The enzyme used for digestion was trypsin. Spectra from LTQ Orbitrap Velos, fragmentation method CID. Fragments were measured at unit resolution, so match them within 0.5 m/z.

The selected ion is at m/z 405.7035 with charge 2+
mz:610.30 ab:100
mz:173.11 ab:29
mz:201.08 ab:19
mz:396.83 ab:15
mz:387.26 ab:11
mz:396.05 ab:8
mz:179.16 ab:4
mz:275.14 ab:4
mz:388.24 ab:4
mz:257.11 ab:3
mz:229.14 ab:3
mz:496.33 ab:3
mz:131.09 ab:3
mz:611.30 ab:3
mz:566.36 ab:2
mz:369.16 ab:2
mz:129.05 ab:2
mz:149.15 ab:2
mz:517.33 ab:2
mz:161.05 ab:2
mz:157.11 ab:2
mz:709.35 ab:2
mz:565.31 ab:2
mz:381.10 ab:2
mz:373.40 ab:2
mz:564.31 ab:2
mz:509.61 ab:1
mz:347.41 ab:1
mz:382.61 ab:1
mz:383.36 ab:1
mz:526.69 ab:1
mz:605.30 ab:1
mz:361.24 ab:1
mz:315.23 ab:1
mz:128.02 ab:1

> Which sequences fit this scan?
TVNDYAK
Certainty: 98%

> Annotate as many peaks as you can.
y1-18	129.05
a2	173.11
b2	201.08
precursor-18(2+)	396.83
y4	496.33
y5	610.30
y5 M+1	611.30
y6	709.35

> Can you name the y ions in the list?
y4, y5 and y6.

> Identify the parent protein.
DNA gyrase subunit B (gyrB, Q18C89), residues 292 to 298.

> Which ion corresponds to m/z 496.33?
m/z 496.33 is assigned as y4, that is, the last 4 residues (DYAK), charge 1+.

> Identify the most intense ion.
Peak m/z 610.30 -> y5: the last 5 residues (NDYAK), charge 1+.